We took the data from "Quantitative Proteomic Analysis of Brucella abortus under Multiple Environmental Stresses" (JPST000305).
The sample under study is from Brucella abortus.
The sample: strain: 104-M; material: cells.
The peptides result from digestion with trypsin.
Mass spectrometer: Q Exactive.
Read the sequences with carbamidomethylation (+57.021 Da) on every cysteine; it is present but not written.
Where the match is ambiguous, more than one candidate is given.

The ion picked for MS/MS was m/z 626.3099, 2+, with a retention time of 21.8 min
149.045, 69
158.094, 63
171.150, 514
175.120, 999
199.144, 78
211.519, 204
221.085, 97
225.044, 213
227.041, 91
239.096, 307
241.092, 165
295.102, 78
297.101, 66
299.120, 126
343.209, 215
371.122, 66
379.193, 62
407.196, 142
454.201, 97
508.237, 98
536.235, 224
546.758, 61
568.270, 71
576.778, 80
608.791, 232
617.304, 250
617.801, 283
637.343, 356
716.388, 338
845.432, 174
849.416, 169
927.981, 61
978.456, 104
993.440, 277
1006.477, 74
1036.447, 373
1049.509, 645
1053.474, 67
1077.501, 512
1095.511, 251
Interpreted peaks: 158.094 is y1-NH3 | 171.150 is a2 | 175.120 is y1 | 199.144 is b2 | 407.196 is b4 | 454.201 is b8++ | 508.237 is a5 | 536.235 is b5 | 568.270 is y10-NH3++ | 576.778 is y10++ | 617.304 is prec-H2O++ | 617.801 is prec-NH3++ | 716.388 is y6 | 845.432 is y7 | 978.456 is y8-H2O | 1006.477 is b9 | 1036.447 is y9-NH3 | 1049.509 is a10 | 1053.474 is y9 | 1077.501 is b10
Potential peptides: {"VVGEEHYAVAR with a sodium ion in place of a proton (+21.982 Da); the site is not settled": "strong"}